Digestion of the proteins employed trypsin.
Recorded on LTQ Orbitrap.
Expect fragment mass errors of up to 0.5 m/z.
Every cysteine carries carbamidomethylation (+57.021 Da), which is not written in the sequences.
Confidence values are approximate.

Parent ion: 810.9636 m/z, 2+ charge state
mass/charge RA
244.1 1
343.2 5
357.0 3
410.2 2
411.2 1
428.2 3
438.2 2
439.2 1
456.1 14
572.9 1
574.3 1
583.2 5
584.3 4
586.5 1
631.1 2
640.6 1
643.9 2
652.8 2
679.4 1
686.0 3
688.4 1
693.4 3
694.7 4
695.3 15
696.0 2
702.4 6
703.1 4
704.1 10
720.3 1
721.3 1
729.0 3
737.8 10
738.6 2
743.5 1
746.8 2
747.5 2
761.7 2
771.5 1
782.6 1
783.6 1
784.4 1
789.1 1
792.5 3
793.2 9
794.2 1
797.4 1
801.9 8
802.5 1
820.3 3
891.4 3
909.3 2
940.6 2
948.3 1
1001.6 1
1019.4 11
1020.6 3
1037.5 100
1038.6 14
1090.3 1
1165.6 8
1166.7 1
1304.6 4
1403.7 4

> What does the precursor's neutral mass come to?
Subtract 1.00728 from the m/z and multiply the result by 2: 1619.913 Da.

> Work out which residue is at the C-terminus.
Lysine (K).

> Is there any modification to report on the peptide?
No, nothing to report.

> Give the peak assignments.
1037.5	y11
1165.6	y12
583.2	y12^2
704.1	y14^2
343.2	b3
456.1	b4
584.3	b5
1304.6	b13
652.8	b13^2
1403.7	b14
702.4	b14^2
737.8	b15^2
1019.4	y11-H2O
428.2	a4
695.3	y14-H2O^2 or y14-NH3^2
801.9	parent-H2O^2
1020.6	y11-H2O isotope
1038.6	y11 isotope
1166.7	y12 isotope

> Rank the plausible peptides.
VDQLKPGTGGHTLVAK (prob. 0.99)

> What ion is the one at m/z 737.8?
It is b15^2 at m/z 737.8: the first 15 residues (VDQLKPGTGGHTLVA), charge 2+.

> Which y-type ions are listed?
y11, y12 and y14.

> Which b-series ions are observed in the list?
b3, b4, b5, b13, b14 and b15.

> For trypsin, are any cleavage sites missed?
None present.